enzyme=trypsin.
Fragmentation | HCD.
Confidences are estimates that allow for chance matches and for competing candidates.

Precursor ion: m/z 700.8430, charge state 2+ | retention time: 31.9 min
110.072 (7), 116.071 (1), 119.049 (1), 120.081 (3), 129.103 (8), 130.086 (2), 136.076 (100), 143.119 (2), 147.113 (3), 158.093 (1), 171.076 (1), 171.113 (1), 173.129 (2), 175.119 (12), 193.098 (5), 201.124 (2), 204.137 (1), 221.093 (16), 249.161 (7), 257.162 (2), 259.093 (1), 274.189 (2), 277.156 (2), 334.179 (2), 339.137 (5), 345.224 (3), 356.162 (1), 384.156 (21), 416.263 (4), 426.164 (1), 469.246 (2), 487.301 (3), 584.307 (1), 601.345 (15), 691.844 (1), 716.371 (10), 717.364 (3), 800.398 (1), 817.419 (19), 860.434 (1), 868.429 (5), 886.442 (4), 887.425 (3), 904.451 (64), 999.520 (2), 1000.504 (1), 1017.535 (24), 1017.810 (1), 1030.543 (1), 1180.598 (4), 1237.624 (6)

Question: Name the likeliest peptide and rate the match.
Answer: YGYLSTDNAAAVR - 0.99

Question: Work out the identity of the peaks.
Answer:
175.12,y1
274.19,y2
345.22,y3
416.26,y4
487.30,y5
601.35,y6
716.37,y7
817.42,y8
904.45,y9
1017.54,y10
1180.60,y11
1237.62,y12
221.09,b2
384.16,b3
158.09,y1-NH3
257.16,y2-NH3
800.40,y8-NH3
886.44,y9-H2O
887.43,y9-NH3
999.52,y10-H2O
1000.50,y10-NH3
193.10,a2
356.16,a3
691.84,parent-H2O++
143.12,internal AV-CO
171.11,internal AV
173.13,internal LS-CO
201.12,internal LS
249.16,internal YL-CO
277.16,internal YL
334.18,internal GYL
136.08,Y immonium